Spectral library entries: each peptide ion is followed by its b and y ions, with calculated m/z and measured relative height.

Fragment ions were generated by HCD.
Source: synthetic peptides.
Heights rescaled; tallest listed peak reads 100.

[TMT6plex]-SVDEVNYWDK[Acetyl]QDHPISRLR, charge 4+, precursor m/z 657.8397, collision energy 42
175.119:19[y1] 288.203:6[y2] 317.202:13[b1] 371.240:22[y6++]
416.271:14[b2] 439.770:77[y7++] 444.304:1[y3] 497.283:4[y8++]
531.298:87[b3] 561.312:4[y9++] 644.420:3[y5] 646.365:26[y10++]
660.340:100[b4] 703.879:18[y11++] 741.473:13[y6] 759.409:22[b5]
796.918:12[y12++] 873.452:24[b6] 878.532:12[y7] 935.471:3[y14++]
1036.515:2[b7]

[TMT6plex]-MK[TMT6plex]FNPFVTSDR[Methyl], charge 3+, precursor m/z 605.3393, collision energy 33
189.135:72[y1] 359.738:11[b2++] 361.211:8[b1] 418.219:7[y7++]
433.272:16[b3++] 490.294:100[b4++] 492.241:18[y4] 538.820:11[b5++]
591.310:27[y5] 612.354:48[b6++] 661.888:34[b7++] 712.412:13[b8++]
727.404:11[y10++] 738.378:12[y6] 813.442:49[b10++] 835.431:36[y7]
979.580:12[b4]

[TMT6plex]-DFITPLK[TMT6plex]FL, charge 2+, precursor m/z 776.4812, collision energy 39
345.197:100[b1] 492.266:91[b2] 605.350:64[b3] 636.428:31[y3]
637.400:40[b7++] 706.397:60[b4] 710.934:11[b8++] 749.512:6[y4]
803.450:3[b5] 846.565:68[y5] 916.534:11[b6] 947.613:28[y6]
1060.697:6[y7] 1207.765:8[y8]

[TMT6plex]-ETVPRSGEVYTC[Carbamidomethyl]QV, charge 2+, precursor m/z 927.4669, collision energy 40
246.145:11[y2] 359.213:49[b1] 406.175:14[y3] 460.260:64[b2]
543.293:57[b8++] 559.329:100[b3] 592.827:16[b9++] 674.359:17[b10++]
724.883:14[b11++] 804.898:16[b12++] 868.927:18[b13++] 1085.579:21[b8]
1184.647:8[b9] 1295.605:20[y11] 1495.721:11[y13]

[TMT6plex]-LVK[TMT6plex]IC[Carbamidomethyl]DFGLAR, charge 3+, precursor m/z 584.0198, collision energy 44
175.119:58[y1] 246.156:7[y2] 343.254:41[b1] 359.240:3[y3]
400.294:27[b3++] 416.262:9[y4] 442.323:20[b2] 456.836:12[b4++]
536.851:7[b5++] 563.330:100[y5] 594.365:83[b6++] 654.868:8[y9++]
667.899:14[b7++] 678.357:7[y6] 696.410:40[b8++] 704.403:12[y10++]
752.952:5[b9++] 838.388:12[y7] 951.472:10[y8]

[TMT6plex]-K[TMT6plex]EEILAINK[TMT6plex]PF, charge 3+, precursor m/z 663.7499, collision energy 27
263.139:41[y2] 358.739:12[b2++] 423.260:35[b3++] 479.802:41[b4++]
536.344:71[b5++] 571.863:100[b6++] 572.868:12[y8++] 620.397:12[y3]
628.405:47[b7++] 685.426:18[b8++] 734.440:29[y4] 847.524:12[y5]
864.055:18[b9++] 918.561:24[y6] 1031.645:6[y7]